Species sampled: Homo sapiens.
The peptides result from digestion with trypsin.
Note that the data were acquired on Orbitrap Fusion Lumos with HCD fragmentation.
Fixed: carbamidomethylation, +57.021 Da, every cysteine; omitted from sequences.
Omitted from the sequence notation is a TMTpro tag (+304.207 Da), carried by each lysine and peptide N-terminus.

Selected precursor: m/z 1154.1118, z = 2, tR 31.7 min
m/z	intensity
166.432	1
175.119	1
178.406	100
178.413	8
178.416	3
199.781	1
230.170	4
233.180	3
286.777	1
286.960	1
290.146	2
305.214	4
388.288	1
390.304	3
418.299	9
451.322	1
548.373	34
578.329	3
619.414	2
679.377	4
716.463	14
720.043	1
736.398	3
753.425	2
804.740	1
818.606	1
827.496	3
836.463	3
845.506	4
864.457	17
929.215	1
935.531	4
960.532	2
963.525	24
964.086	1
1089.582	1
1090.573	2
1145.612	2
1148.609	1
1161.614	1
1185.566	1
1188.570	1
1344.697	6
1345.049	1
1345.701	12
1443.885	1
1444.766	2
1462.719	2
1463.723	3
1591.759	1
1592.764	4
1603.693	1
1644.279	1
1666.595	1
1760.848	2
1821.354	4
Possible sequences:
  ICTGQVPSAEDEPAPK: firm, 99%
Modified residues: only the fixed ones
Molecular formula: C87[13C]14H165N21[15N]4O33S
Calculated mass: 2306.2073 Da
Precursor error: +0.7 ppm
Matched intensity: 46%
Backbone bonds with an ion: 13 of 15
Taxon: Homo sapiens
Residues the ladder does not order: P7-A9
Fragment annotation:
166.432	1	?
175.119	1	?
178.406	100	?
178.413	8	?
178.416	3	?
199.781	1	?
230.170	4	?
233.180	3	?
286.777	1	?
286.960	1	?
290.146	2	?
305.214	4	tag ion
388.288	1	?
390.304	3	a1
418.299	9	b1
451.322	1	y1
548.373	34	y2
578.329	3	b2
619.414	2	y3
679.377	4	b3
716.463	14	y4
720.043	1	?
736.398	3	b4
753.425	2	?
804.740	1	?
818.606	1	?
827.496	3	y5-H2O
836.463	3	a5
845.506	4	y5
864.457	17	b5
929.215	1	?
935.531	4	a6
960.532	2	y6
963.525	24	b6
964.086	1	?
1089.582	1	y7
1090.573	2	?
1145.612	2	?
1148.609	1	?
1161.614	1	?
1185.566	1	?
1188.570	1	?
1344.697	6	y10
1345.049	1	?
1345.701	12	?
1443.885	1	?
1444.766	2	?
1462.719	2	b11
1463.723	3	b11 isotope
1591.759	1	b12
1592.764	4	?
1603.693	1	?
1644.279	1	?
1666.595	1	?
1760.848	2	?
1821.354	4	?